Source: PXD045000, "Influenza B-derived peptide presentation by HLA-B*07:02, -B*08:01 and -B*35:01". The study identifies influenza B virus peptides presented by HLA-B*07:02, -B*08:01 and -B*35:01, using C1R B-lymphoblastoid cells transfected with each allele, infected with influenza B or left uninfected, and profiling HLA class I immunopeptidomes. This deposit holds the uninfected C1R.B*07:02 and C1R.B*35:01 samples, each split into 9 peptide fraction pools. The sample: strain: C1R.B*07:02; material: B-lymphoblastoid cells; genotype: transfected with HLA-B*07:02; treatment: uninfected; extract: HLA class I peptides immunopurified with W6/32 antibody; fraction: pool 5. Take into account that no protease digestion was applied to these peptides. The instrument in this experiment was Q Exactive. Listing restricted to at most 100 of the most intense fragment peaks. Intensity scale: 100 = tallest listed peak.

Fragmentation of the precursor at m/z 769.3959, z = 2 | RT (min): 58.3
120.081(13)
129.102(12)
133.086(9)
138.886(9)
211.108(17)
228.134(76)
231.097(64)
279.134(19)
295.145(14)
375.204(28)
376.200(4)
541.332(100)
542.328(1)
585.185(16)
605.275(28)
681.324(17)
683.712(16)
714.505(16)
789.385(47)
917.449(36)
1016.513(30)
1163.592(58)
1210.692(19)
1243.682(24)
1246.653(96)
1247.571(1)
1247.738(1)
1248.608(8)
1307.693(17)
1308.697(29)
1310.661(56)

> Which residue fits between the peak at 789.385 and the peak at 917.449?
The spacing of 128.064 matches glutamine (Q), whose residue mass is 128.059.

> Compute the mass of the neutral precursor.
Neutral mass: 1536.777 Da; formula: (m/z − 1.00728) × 2.

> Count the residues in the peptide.
A total of 13 residues.

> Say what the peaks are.
- 231.10: y2 +PD
- 605.28: y5 +RM[Oxidation]A
- 789.39: y7 +AL
- 917.45: y8 +Q
- 1016.51: y9 +V
- 1163.59: y10 +F
- 1310.66: y11 +F
- 228.13: b2 +VQ
- 375.20: b3 +F
- 1307.69: b11
- 1246.65: y11-64
- 211.11: b2-17
- 295.15: internal FF
- 120.08: immonium F

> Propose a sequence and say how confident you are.
VQFFVQALRM[Oxidation]APD
Match probability: 99%

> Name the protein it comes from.
DnaJ homolog subfamily C member 7 (DNAJC7, Q99615), residues 230 to 242.

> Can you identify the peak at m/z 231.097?
That peak, m/z 231.097, is y2: the last 2 residues (PD), charge 1+.